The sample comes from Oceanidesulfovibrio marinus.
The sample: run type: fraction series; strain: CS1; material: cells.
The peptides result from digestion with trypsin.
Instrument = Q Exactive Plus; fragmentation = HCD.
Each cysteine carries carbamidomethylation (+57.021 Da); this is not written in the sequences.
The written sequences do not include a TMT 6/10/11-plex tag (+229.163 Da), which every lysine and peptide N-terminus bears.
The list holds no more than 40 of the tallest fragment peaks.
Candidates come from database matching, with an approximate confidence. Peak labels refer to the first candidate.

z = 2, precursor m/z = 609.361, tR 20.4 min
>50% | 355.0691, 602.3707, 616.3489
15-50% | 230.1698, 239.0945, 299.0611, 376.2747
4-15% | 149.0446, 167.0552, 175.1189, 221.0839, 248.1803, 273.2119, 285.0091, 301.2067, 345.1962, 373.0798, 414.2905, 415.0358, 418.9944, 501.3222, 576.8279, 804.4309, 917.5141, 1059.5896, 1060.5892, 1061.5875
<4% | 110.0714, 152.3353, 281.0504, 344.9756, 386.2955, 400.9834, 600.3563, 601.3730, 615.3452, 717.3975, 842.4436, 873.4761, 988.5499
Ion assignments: y1 +K 376.2747, y3 +PE 602.3707, y4 +D 717.3975, y5 +S 804.4309, y6 +L 917.5141, b1 +A 301.2067, b2 +L 414.2905, b3 +S 501.3222, b4 +D 616.3489, b6 +PE 842.4436, a1 273.2119, a2 386.2955, precursor-H2O^2 600.3563, tag ion 230.1698
Possible sequences:
#1 ALSDPEK (98%)
Chemical formula: C48[13C]8H94N10[15N]2O17 | Intensity explained: 46% | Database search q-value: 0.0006 | Measured neutral mass: 1216.707 Da | Order not shown by the fragments: P5-E6